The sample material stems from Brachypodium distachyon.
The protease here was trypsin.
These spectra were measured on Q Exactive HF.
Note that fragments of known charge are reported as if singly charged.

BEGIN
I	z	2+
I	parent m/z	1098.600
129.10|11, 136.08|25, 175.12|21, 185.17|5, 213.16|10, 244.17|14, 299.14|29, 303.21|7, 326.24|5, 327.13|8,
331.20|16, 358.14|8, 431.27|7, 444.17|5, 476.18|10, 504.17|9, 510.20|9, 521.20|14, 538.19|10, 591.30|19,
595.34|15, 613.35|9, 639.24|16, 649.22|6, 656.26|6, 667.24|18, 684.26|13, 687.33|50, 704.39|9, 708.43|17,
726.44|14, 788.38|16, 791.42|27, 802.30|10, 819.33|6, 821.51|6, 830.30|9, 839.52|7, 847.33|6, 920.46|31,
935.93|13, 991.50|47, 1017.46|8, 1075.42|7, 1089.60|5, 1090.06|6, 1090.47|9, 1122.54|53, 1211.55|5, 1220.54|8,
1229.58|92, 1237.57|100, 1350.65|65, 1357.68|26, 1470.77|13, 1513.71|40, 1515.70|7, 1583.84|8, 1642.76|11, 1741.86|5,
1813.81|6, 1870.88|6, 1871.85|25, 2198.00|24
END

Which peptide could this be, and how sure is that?
VLLEGTLLKPNMVTPGSDSPK
Confidence in the match: secure

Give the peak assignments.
{"y_1-H2O": 129.10, "a_2": 185.17, "b_2": 213.16, "y_2": 244.17, "b_3": 326.24, "y_3": 331.20, "internal PGSDS": 444.17, "b_6-H2O": 595.34, "b_6": 613.35, "y_7": 687.33, "b_7-H2O": 708.43, "b_7": 726.44, "y_8": 788.38, "b_8-H2O": 821.51, "b_8": 839.52, "p-H2O^2+": 1089.60, "y_12": 1229.58, "y_13": 1357.68, "y_14": 1470.77, "y_15": 1583.84}

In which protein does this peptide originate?
Fructose-bisphosphate aldolase (LOC100832935, I1GXE4), residues 218 to 238.

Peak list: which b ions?
b2, b3, b6, b7 and b8.

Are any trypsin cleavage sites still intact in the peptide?
Count: 0.

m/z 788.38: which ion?
The peak at m/z 788.38 belongs to y_8, i.e. the last 8 residues (TPGSDSPK), charge 1+.